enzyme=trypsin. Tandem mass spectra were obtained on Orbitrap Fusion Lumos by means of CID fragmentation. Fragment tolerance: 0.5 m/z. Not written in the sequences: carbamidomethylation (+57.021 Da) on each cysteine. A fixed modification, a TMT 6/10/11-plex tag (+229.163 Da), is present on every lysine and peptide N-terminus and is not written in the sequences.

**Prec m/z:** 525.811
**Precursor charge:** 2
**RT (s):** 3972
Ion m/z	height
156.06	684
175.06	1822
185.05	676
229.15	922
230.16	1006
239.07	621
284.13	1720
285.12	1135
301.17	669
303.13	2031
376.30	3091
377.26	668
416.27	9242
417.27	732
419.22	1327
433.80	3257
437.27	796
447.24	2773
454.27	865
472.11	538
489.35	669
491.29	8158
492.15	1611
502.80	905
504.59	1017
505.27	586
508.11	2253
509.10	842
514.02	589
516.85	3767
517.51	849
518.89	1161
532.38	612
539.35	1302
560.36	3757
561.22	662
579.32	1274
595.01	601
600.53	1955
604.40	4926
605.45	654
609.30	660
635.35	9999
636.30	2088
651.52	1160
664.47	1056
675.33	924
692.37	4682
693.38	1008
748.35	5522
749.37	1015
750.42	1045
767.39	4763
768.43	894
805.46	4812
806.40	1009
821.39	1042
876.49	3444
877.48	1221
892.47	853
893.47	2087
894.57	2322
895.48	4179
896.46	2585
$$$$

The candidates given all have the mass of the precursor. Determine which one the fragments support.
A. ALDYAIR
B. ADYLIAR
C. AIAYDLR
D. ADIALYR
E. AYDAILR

Choice B (ADYLIAR).

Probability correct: 0.99
Assignments: 635.35 y5; 416.27 b2; 805.46 b5; 692.37 b4; 516.85 precursor-18^2; 876.49 b6; 636.30 y5 13C; 175.06 y1; 579.32 b3; 877.48 b6 13C; 750.42 y6; 806.40 b5 13C; 693.38 b4 13C; 229.15 y2-17; 417.27 b2 13C; 301.17 b1